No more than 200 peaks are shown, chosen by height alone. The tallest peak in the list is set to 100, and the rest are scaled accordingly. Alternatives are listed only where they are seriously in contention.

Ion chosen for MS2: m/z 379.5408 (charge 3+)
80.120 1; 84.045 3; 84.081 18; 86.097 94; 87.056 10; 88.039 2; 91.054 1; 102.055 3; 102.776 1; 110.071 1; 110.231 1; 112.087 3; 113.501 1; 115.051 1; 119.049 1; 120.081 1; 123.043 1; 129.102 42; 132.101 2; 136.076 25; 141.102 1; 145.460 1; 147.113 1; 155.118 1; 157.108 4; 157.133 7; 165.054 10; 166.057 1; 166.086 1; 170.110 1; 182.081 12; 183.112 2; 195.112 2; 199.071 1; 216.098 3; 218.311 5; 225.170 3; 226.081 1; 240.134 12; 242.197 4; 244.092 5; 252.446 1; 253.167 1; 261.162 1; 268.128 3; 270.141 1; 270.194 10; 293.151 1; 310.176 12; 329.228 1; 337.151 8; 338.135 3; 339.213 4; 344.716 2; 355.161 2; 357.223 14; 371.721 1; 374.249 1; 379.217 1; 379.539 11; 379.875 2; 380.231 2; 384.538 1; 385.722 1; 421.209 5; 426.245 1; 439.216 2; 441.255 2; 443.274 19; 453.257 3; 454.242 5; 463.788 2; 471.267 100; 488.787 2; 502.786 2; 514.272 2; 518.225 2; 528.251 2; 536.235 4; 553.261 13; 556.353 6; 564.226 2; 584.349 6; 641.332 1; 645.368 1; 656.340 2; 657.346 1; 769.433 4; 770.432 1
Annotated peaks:
ion	m/z
E-H2O immonium	84.045
K-NH3 immonium	84.081
L/I immonium	86.097
N immonium	87.056
E immonium	102.055
R-NH3 immonium	112.087
Y immonium	136.076
b3-H2O(2+)	170.110
y1	182.081
internal NE-CO	216.098
internal NE-H2O	226.081
a2	242.197
internal NE	244.092
b2-NH3	253.167
y4-H2O(2+)	268.128
b2	270.194
y2-NH3	293.151
y2	310.176
a3	329.228
b3-H2O	339.213
b3	357.223
precursor(3+)	379.539
precursor(3+)+i	379.875
y3-H2O	421.209
y3	439.216
a4	443.274
b4-H2O	453.257
b4-NH3	454.242
b4	471.267
y4-NH3	536.235
y4	553.261
a5	556.353
b5	584.349
Putative peptide: RISNINEKY (99%)
Theoretical neutral mass: 1135.5986 Da; Explained intensity: 72%; Cleavages seen: 7 of 8; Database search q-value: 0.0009; Protein's organism: Homo sapiens; Measured neutral mass: 1135.601 Da; Stretches of unproven order: R1-I2

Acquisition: Organism of origin: Homo sapiens. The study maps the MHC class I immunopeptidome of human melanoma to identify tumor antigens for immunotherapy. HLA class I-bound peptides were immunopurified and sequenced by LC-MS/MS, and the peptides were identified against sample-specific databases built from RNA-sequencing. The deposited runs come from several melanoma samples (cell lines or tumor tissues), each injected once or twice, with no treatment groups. Sample conditions: extract: MHC class I immunoprecipitated peptides. No protease digestion was performed before the peptides were measured. Acquired on orbitrap.